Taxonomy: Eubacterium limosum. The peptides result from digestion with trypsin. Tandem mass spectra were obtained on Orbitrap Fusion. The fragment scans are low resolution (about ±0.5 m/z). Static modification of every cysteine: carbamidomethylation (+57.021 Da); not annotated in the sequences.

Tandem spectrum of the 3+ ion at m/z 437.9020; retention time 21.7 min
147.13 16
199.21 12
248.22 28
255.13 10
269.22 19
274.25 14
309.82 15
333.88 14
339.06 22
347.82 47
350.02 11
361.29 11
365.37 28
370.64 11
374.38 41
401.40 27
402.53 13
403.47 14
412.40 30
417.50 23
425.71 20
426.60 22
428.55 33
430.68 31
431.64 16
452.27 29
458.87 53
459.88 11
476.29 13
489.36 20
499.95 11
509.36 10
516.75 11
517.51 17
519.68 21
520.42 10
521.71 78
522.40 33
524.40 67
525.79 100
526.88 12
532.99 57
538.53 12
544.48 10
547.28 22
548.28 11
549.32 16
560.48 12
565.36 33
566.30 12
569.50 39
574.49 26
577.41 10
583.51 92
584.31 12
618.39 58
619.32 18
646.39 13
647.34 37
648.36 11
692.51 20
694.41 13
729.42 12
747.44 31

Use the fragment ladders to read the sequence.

Precursor m/z 437.9020, charge 3+, neutral mass 1310.684 Da.

The y ions, taken from the C-terminus, build up from water plus a proton (19.018):
y1 147.13: +128.11 = K/Q
y2 248.22: +101.09 = T
y3 361.29: +113.07 = L/I
y4 489.36: +128.07 = K/Q
y5 618.39: +129.03 = E
y6 747.44: +129.05 = E
From the last y ion to the intact peptide (MH+): 564.25 = a gap, left open

b series, read from the N-terminus, beginning at a proton (1.007):
b(n) 452.27: +451.26 = a gap, left open
b(n) 565.36: +113.09 = L/I
b(n) 694.41: +129.05 = E

The steps fix <451.26>LEE(K/Q)LT(K/Q), where a mass stands for residues that they leave open. Any L could be I.

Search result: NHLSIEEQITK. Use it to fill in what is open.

NHLS accounts for the 451.26 gap (calc. 451.218).
Its calculated mass is 1310.683 Da, and the precursor gives 1310.684.

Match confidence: firm, 99%
Fragment ions:
147.13 y1
248.22 y2
309.82 y5²⁺
347.82 b6²⁺
361.29 y3
365.37 b3 or y6-H2O²⁺
374.38 y6²⁺
412.40 b7²⁺
430.68 y7²⁺
452.27 b4
476.29 b8²⁺
489.36 y4
532.99 b9²⁺
565.36 b5
566.30 b5 M+1
583.51 b10²⁺
618.39 y5
619.32 y5 M+1
694.41 b6
747.44 y6